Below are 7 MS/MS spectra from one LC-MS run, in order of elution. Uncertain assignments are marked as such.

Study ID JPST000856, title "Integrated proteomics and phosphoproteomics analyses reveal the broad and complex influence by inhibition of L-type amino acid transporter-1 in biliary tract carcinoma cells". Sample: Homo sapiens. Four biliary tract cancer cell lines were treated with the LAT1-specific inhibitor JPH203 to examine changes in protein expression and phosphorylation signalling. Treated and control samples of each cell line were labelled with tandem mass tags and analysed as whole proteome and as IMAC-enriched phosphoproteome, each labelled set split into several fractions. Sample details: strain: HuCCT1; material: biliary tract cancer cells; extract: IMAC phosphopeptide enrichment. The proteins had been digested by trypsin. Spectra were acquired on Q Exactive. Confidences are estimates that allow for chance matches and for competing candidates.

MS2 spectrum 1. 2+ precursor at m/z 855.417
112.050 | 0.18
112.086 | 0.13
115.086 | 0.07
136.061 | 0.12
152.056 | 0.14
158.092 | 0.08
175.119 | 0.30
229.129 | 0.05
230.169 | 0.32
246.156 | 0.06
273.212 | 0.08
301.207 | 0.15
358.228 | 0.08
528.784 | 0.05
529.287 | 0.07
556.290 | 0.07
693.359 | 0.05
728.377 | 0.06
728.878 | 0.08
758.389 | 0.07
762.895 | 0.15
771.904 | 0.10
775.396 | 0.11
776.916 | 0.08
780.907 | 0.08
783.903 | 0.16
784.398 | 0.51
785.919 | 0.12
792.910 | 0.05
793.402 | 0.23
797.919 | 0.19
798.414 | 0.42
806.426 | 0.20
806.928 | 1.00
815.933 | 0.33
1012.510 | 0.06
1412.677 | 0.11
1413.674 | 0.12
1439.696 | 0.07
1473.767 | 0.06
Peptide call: unassigned

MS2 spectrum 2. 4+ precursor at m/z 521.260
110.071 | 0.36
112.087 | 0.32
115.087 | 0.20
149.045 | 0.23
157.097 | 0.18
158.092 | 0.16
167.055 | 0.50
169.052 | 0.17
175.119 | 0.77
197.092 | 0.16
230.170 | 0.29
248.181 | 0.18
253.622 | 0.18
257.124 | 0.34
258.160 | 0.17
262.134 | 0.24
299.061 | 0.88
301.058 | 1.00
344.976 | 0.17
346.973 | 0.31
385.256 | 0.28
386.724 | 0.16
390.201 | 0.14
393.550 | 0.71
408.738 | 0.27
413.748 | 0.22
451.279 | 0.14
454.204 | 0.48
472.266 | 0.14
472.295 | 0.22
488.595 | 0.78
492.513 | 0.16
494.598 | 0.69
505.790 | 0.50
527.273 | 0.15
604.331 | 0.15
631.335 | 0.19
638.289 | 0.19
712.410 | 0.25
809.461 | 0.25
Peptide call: (+229.16)-ERPSS(+79.97)REDTPSRLSR (confidence 15%); (+229.16)-ERPS(+79.97)SREDTPSRLSR (confidence 15%); other (confidence 70%)
Interpreted peaks for the leading candidate:
175.119,y1
408.738,y7^2
258.160,b2^2
158.092,y1-NH3
112.087,Imm-R-NH3
230.170,tag ion

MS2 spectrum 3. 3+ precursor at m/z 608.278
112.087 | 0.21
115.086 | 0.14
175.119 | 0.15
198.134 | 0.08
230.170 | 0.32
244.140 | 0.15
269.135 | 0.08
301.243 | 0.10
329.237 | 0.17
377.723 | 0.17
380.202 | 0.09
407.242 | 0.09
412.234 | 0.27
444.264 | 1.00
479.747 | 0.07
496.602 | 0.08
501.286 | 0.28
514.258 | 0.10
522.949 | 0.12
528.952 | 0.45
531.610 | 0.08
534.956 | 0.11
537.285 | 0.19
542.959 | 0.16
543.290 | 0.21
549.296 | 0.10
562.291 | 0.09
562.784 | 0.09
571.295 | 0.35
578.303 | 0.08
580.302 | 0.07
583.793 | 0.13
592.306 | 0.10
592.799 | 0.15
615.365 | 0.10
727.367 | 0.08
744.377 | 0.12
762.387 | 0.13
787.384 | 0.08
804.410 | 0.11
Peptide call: (+229.16)-VDGPRS(+79.97)PSYGRS(+79.97)R (confidence 80%); (+229.16)-VDGPRS(+79.97)PS(+79.97)YGRSR (confidence 15%)
Interpreted peaks for the leading candidate:
175.119,y1
329.237,b1
444.264,b2
501.286,b3
377.723,b5^2
244.140,y2-H3PO4
804.410,y7-H3PO4
412.234,b6-H3PO4^2
301.243,a1
112.087,Imm-R-NH3
230.170,tag ion

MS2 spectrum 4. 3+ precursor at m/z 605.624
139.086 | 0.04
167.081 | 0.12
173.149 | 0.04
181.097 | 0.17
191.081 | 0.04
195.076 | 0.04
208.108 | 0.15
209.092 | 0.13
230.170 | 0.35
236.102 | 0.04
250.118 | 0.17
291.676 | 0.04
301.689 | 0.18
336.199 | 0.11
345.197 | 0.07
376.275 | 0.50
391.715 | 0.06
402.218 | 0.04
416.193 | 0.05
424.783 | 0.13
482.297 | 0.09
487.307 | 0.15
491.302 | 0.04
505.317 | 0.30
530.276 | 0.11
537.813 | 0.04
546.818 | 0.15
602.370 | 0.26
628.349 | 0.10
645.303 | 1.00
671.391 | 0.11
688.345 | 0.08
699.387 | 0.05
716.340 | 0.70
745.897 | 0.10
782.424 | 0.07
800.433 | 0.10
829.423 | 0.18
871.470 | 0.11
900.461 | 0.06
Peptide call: unidentified

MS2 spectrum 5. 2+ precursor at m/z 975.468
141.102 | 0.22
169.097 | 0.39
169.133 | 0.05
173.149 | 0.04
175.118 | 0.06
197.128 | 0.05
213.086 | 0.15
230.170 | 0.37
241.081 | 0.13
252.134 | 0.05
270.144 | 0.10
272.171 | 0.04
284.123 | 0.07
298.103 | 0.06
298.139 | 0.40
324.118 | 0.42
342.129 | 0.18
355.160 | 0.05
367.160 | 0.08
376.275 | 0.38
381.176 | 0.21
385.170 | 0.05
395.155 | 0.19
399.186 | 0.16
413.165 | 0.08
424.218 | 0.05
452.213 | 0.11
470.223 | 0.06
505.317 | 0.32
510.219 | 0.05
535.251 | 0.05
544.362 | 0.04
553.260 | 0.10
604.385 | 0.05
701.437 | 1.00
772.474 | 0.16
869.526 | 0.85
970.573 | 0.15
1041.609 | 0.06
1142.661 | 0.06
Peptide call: (+42.01)-S(+79.97)ETAPAETATPAPVEK(+229.16) (confidence 70%); (+42.01)-SET(+79.97)APAETATPAPVEK(+229.16) (confidence 30%)
Interpreted peaks for the leading candidate:
376.275,y1
505.317,y2
604.385,y3
701.437,y4
772.474,y5
869.526,y6
970.573,y7
1041.609,y8
1142.661,y9
241.081,b2-H3PO4
342.129,b3-H3PO4
413.165,b4-H3PO4
510.219,b5-H3PO4
141.102,internal AP-CO
169.097,internal AP
169.133,internal PV-CO
197.128,internal PV
252.134,internal TAP-H2O
270.144,internal TAP
298.139,internal PAE
399.186,internal ETAP
470.223,internal PAETA
230.170,tag ion

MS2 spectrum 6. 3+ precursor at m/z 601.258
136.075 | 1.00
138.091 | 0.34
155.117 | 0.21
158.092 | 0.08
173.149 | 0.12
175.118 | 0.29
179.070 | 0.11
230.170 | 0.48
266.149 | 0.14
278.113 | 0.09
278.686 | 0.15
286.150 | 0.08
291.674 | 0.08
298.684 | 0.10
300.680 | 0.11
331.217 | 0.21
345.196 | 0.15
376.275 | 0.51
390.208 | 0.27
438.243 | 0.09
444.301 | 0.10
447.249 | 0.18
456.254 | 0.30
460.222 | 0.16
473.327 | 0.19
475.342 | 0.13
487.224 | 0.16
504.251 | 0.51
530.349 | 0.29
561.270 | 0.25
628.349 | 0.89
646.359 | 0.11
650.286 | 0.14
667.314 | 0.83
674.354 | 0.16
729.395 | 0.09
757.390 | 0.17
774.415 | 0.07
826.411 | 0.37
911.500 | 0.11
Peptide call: (+229.16)-TLS(+79.97)DES(+79.97)IYNSQR (confidence 99%)
Interpreted peaks:
175.118,y1
390.208,y3
504.251,y4
667.314,y5
331.217,b1
444.301,b2
158.092,y1-NH3
286.150,y2-NH3
487.224,y4-NH3
650.286,y5-NH3
628.349,b4-H3PO4
757.390,b5-H3PO4
278.113,internal YN
136.075,Imm-Y
230.170,tag ion

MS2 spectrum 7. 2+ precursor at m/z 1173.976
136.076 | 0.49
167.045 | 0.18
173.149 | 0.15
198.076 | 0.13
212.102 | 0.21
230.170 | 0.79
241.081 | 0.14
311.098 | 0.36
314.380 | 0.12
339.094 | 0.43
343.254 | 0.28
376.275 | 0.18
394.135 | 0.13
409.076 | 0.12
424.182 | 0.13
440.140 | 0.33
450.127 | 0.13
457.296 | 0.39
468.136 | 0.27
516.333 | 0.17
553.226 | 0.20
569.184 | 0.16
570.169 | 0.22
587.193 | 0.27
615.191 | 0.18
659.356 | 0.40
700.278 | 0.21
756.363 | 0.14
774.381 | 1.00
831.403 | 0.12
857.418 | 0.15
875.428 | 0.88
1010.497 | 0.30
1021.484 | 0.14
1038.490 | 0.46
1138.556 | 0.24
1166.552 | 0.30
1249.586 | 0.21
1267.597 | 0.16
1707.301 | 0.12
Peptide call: (+229.16)-LNSDDTYQTALLS(+79.97)GS(+79.97)DEE (confidence 75%); (+229.16)-LNSDDTYQT(+79.97)ALLSGS(+79.97)DEE (confidence 10%); (+229.16)-LNSDDTYQT(+79.97)ALLS(+79.97)GSDEE (confidence 5%)
Interpreted peaks for the leading candidate:
343.254,b1
457.296,b2
659.356,b4
774.381,b5
875.428,b6
1038.490,b7
1166.552,b8
1267.597,b9
756.363,b5-H2O
857.418,b6-H2O
1249.586,b9-H2O
516.333,a3
1010.497,a7
1138.556,a8
136.076,Imm-Y
230.170,tag ion